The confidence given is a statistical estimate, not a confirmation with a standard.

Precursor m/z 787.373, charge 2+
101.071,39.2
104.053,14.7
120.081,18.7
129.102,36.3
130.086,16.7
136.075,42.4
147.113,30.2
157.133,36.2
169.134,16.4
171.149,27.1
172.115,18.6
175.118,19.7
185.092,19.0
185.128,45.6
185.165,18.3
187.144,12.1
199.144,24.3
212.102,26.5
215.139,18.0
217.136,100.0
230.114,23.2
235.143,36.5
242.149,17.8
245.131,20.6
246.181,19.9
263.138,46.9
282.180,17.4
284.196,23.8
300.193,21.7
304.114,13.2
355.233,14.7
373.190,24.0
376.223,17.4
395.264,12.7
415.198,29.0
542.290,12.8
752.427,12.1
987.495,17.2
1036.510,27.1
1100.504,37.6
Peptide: MIQTPNSFFM[Oxidation]DVK
Confidence: 90%
PTMs: oxidation on M10; Formula: C70H108N16O21S2; Calculated monoisotopic mass: 1572.7316 Da; Matched intensity: 38%; Bond coverage: 5 of 12
Marked peaks:
101.071 imm. Q
104.053 imm. M
120.081 imm. F
129.102 y(1)-H2O
130.086 y(1)-NH3
147.113 y(1)
217.136 a(2)
245.131 b(2)
246.181 y(2)
373.190 b(3)
1036.510 y(9)-CH4SO
1100.504 y(9)

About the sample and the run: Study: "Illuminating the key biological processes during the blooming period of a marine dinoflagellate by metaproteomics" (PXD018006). This one is from Prorocentrum donghaiense. Conditions of this sample: material: cells (field phytoplankton); setting: coastal sea, dinoflagellate bloom area; extract: tryptic peptides, high-pH reversed-phase fraction. For digestion, trypsin was used. Run on Q Exactive HF, fragmented with HCD.